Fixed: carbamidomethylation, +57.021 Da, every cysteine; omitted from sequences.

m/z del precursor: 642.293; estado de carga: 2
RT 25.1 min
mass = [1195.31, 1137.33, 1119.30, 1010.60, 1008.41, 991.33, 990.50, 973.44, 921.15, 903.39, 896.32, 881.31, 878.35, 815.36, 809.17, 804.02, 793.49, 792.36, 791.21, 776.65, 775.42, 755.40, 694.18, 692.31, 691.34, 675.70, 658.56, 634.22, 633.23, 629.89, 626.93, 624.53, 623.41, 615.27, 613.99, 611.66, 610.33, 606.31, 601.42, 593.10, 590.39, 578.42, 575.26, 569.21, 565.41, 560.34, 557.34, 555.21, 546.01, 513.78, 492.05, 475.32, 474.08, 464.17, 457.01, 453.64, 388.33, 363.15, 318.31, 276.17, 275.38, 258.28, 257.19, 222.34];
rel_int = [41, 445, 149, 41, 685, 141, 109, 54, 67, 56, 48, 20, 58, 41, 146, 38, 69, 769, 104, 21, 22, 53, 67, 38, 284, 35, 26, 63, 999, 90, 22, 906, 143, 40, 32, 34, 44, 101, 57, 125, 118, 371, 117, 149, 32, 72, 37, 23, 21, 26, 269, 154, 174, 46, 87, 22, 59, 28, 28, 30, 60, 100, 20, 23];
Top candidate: GAM[+15.9949]SETTDSIQK
Certainty: near certain
Modifications: oxidation on M3; Chemical formula: C50H86N14O23S; Theoretical neutral mass: 1282.5711 Da; Explained intensity: 68%; Backbone bonds with an ion: 9 of 11; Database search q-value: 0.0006; From protein: Uncharacterized protein (AVEN_10361_1, A0A8X6T7G4); Residues: 562-573; Order not fixed by the main ion series: G1-A2, I10-Q11
Fragment annotation:
257.19	y2-H2O
363.15	b4
388.33	y3
464.17	a5
474.08	b5-H2O
492.05	b5
569.21	y10-H2O++
575.26	b6-H2O
578.42	y10++
590.39	y5
593.10	b6
633.23	precursor-H2O++
691.34	y6
692.31	y6 isotope
694.18	b7
775.42	y7-NH3
791.21	b8-H2O
792.36	y7
793.49	y7 isotope
809.17	b8
878.35	b9-H2O
896.32	b9
903.39	y8-H2O
990.50	y9-H2O
991.33	b10-H2O or y9-NH3
1008.41	y9
1119.30	b11-H2O
1137.33	b11

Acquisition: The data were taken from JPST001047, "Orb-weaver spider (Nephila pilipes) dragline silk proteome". The sample was sourced from Nephila pilipes. Recorded for this sample: material: dragline silk. Digestion enzyme: trypsin. Spectra were acquired on LTQ Orbitrap. MS2 resolution: low (0.5 m/z tolerance).